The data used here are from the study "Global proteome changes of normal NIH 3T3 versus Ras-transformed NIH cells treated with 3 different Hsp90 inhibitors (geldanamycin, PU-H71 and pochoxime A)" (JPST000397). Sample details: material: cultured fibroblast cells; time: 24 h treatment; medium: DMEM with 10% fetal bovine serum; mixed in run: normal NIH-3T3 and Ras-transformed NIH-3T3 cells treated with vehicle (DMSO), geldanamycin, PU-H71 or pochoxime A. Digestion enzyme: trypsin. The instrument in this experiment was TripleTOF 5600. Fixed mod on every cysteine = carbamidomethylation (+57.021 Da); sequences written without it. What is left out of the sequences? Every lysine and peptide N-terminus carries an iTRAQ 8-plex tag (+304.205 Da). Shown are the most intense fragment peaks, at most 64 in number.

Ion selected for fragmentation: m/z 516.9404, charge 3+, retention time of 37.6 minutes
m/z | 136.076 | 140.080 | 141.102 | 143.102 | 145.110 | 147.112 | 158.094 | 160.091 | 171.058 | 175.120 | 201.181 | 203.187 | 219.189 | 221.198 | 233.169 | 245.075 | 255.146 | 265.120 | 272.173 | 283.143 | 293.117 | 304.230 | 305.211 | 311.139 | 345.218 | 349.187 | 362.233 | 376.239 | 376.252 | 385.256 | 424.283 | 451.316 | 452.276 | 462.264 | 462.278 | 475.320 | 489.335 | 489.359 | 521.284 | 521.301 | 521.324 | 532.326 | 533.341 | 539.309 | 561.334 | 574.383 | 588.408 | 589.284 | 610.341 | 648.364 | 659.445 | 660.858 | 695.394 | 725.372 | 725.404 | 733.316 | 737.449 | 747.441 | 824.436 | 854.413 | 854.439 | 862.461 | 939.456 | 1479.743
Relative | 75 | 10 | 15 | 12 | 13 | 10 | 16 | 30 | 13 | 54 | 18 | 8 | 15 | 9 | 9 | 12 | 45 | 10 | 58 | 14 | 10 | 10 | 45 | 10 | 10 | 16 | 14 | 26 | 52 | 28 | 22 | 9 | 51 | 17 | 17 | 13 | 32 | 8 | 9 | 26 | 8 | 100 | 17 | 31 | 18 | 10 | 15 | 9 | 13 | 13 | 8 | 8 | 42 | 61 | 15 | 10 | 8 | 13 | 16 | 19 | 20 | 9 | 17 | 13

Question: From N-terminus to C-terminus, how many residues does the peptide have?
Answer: It contains 10 residues.

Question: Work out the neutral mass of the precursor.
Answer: 1547.799 Da, calculated as (m/z − 1.00728) × 3.

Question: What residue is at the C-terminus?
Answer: The residue is arginine (R).

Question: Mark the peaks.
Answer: y1 +R (175.12) | y2 +P (272.17) | y3 +I (385.26) | y4 +F (532.33) | y5 +Y (695.39) | y6 +E (824.44) | y7 +D (939.46) | b1 +F (452.28) | b2 +S (539.31) | b3 +A (610.34) | b4 +D (725.37) | b5 +E (854.41) | y1-NH3 (158.09) | y2-NH3 (255.15) | b2-H2O (521.30) | a1 (424.28) | int DE (245.08) | int YF-CO (283.14) | int YF (311.14) | imm(Y) (136.08) | whole tag (305.21)

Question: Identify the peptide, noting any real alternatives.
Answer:
  FSADEYFIPR (90%)